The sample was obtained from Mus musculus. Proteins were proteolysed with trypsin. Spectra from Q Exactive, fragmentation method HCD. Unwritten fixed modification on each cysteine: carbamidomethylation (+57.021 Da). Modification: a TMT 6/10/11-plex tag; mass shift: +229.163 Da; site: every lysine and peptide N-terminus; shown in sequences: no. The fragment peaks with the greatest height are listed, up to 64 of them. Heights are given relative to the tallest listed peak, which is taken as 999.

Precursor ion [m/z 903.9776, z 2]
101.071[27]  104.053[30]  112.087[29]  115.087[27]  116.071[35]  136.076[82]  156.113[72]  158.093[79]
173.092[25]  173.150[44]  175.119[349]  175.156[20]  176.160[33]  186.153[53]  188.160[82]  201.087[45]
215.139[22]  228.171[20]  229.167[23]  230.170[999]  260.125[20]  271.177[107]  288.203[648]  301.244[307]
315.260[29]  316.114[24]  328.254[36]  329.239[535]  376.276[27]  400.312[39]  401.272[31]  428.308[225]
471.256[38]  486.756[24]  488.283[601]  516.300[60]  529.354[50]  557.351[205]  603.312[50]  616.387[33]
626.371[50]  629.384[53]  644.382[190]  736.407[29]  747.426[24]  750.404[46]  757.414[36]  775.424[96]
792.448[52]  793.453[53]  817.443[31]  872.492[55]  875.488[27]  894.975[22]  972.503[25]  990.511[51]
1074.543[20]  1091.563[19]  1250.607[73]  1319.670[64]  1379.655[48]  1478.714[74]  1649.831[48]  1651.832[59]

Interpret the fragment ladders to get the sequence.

The neutral mass calculated from the precursor m/z 903.9776 and charge 2+ is 1805.941 Da.

y series, read from the C-terminus, beginning at water plus a proton (19.018):
y1 175.119: +156.101 = R
y2 288.203: +113.084 = L/I
y4 488.283: +200.080 = a gap that fits A + E (order open)
y5 603.312: +115.029 = D
y7 817.443: +214.131 = a gap that fits L/I + T (order open)
y 1250.607: +433.164 = a gap, left open
y 1379.655: +129.048 = E
y 1478.714: +99.059 = V
From the end of the y ladder to the whole peptide (MH+): 328.23 = V with the terminal +229.16

b ladder (N-terminus first), start = proton (1.007):
b1 329.239: +328.232 = V with the terminal +229.16
b2 428.308: +99.069 = V
b3 557.351: +129.043 = E
b4 644.382: +87.031 = S
b5 775.424: +131.042 = M
b7 990.511: +215.087 = a gap that fits N + T, or Q + S (order open)
b8 1091.563: +101.052 = T
b10 1319.670: +228.107 = a gap that fits D + L/I, or E + V, or M + P (order open)

Between the cleavages of b 1091.563 and y 603.312, by the precursor mass: 113.08 = L/I

Putting the steps together: VVESM{215.087}TLD{200.080}LR. This is not a full sequence. I and L are not distinguished.

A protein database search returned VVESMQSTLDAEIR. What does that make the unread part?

215.087 Da is QS, whose residues add up to 215.091.
200.080 Da is AE, whose residues add up to 200.080.
Calculated mass 1805.940 Da; observed 1805.941 Da.

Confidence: 0.99
Annotated peaks: Imm-Q at 101.071, Imm-M at 104.053, Imm-R-NH3 at 112.087, y1-NH3 at 158.093, AE-CO internal at 173.092, y1 at 175.119, AE internal at 201.087, TL internal at 215.139, intact tag at 230.170, y2-NH3 at 271.177, y2 at 288.203, a1 at 301.244, DAE internal at 316.114, b1 at 329.239, a2 at 400.312, b2 at 428.308, y4-NH3 at 471.256, y4 at 488.283, a3 at 529.354, b3 at 557.351, y5 at 603.312, a4 at 616.387, b4-H2O at 626.371, b4 at 644.382, a5 at 747.426, b5-H2O at 757.414, b5 at 775.424, y7 at 817.443, p-H2O^2 at 894.975, b7-H2O at 972.503, b7 at 990.511, b8-NH3 at 1074.543, b8 at 1091.563, y11 at 1250.607, b10 at 1319.670, y12 at 1379.655, y13 at 1478.714